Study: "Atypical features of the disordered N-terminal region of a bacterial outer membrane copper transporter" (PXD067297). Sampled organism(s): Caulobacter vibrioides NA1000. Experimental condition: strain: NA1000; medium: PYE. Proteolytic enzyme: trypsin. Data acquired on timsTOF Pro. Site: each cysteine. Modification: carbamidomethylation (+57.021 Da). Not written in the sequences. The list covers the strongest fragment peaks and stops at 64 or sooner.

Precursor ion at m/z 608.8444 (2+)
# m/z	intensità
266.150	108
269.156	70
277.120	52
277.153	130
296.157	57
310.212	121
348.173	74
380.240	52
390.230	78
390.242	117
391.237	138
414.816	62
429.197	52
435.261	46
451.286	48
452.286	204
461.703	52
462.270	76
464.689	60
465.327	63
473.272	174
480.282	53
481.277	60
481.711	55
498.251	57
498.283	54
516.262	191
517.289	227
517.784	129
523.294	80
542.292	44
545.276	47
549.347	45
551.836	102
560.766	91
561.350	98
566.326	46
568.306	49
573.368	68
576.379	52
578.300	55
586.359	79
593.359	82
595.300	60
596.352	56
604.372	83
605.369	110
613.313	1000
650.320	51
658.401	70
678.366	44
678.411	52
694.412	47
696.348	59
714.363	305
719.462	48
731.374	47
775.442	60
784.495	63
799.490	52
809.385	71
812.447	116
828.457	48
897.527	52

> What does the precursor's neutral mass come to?
It is 1215.674 Da, since (m/z − 1.00728) × 2 gives that value.

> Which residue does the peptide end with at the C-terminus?
D, aspartate.

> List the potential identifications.
LYLITPPALTD
Confidence: confident, 99%

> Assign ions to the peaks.
348.173  y3+
516.262  y5+
613.313  y6+
714.363  y7+
277.153  b2+
390.242  b3+
604.372  b5+
498.251  y5-H2O+
595.300  y6-H2O+
696.348  y7-H2O+
586.359  b5-H2O+
266.150  internal PPA
296.157  internal TPP

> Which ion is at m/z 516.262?
It is y5+ at m/z 516.262: the last 5 residues (PALTD), charge 1+.

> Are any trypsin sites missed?
None were missed.